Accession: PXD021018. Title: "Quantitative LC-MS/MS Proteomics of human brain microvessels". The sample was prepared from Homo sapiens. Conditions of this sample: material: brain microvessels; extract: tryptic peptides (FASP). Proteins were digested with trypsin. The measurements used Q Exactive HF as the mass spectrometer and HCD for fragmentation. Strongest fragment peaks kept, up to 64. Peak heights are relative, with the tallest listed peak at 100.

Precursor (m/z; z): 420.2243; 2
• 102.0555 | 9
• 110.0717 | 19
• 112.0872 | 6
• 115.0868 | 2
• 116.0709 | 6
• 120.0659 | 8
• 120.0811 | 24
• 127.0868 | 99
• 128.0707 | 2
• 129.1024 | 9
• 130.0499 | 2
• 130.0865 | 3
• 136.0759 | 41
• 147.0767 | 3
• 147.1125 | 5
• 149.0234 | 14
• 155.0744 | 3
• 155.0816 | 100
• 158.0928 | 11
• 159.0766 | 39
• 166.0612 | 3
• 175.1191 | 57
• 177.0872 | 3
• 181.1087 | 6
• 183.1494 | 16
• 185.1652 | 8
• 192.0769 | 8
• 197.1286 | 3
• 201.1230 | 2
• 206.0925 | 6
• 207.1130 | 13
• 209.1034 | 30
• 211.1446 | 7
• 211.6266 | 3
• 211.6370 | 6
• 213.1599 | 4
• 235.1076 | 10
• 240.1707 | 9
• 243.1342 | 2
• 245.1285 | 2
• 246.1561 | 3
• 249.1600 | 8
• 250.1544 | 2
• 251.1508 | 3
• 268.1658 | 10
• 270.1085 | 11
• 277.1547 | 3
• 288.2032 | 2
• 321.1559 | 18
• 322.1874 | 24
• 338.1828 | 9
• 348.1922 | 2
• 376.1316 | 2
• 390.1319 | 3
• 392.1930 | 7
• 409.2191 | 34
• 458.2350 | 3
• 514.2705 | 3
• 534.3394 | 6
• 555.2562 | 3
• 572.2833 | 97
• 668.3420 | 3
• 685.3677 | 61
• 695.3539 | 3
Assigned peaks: 112.0872 immonium R-NH3; 127.0868 a2; 136.0759 immonium Y; 155.0816 b2; 158.0928 y1-NH3; 175.1191 y1; 183.1494 internal-PL-CO; 207.1130 internal-YA-CO; 211.1446 internal-PL; 235.1076 internal-YA; 240.1707 a3; 249.1600 internal-LY-CO; 250.1544 b3-H2O; 268.1658 b3; 277.1547 internal-LY; 321.1559 y2-NH3; 338.1828 y2; 348.1922 internal-LYA; 392.1930 y3-NH3; 409.2191 y3; 555.2562 y4-NH3; 572.2833 y4; 668.3420 y5-NH3; 685.3677 y5
What it could be:
1. GPLYAYR | very strong
Mods: none
Elemental formula: C40H58N10O10
Theoretical neutral mass: 838.4337 Da
Precursor error: +0.4 ppm
Protein match: Integrin alpha-1 (ITGA1, P56199)
Residues: 131-137
Taxon: Homo sapiens
Residues whose order the peaks leave open: G1-P2